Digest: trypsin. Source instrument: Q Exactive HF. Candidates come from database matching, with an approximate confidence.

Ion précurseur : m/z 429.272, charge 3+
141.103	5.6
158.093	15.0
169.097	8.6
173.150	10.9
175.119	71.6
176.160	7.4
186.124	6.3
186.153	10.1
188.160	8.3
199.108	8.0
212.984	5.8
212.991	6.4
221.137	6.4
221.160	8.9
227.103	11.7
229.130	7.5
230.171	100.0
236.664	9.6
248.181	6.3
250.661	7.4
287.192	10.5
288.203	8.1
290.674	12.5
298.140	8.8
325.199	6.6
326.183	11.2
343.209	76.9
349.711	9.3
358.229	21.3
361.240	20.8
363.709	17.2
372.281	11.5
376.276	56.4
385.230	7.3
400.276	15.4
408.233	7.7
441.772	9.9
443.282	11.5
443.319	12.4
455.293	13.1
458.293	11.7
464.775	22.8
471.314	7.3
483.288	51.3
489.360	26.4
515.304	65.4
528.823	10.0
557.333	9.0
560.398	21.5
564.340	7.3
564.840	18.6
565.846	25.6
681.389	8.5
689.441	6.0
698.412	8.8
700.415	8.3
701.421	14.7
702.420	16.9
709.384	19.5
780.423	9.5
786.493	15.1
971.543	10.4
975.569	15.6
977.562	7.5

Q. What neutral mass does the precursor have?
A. 1284.794 Da; that is (m/z − 1.00728) times 3.

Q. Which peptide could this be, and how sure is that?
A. (tmt)-NRPEALK(tmt)
Estimated confidence: almost certain

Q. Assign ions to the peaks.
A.
376.276  y1
489.360  y2
560.398  y3
689.441  y4
786.493  y5
250.661  b2^2
363.709  b4^2
483.288  b2-17
290.674  b3-17^2
709.384  b4-17
780.423  b5-17
298.140  int. PEA
230.171  cleaved tag

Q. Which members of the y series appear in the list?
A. y1, y2, y3, y4 and y5.

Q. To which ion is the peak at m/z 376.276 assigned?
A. The annotation at m/z 376.276 is y1, which stands for the last residue (K), charge 1+.